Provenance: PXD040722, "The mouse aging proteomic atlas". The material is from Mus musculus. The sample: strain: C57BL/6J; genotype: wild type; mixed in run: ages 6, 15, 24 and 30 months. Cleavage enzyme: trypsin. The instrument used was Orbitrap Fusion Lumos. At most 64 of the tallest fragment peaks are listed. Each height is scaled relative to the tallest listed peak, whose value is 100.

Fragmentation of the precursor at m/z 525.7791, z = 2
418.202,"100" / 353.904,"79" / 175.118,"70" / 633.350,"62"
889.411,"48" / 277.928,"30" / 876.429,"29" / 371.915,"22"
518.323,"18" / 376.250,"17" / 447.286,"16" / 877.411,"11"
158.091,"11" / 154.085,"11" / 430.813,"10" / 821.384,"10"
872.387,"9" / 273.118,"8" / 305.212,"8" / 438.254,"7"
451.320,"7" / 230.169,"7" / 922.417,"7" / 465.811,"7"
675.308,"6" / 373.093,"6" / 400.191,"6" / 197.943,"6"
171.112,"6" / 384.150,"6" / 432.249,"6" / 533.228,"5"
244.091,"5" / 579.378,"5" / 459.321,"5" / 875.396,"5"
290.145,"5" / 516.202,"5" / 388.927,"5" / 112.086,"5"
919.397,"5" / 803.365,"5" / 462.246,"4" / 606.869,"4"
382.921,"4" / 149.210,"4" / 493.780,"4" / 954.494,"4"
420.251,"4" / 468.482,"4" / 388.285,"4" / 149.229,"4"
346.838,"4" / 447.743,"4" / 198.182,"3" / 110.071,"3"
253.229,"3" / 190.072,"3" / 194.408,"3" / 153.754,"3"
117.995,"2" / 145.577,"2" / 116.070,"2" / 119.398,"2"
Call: (tmtpro)-AAADQDR (confidence 99%)
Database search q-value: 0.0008 | Observed mass: 1049.544 Da | Order taken from the database: none
Identified fragments:
immonium R-NH3 112.086
y1-NH3 158.091
y1 175.118
int. DQ 244.091
y2-NH3 273.118
y2 290.145
tag ion 305.212
b1 376.250
y3-H2O 400.191
y3 418.202
b2 447.286
y4-NH3 516.202
b3 518.323
y4 533.228
b4 633.350
y6 675.308
b6 876.429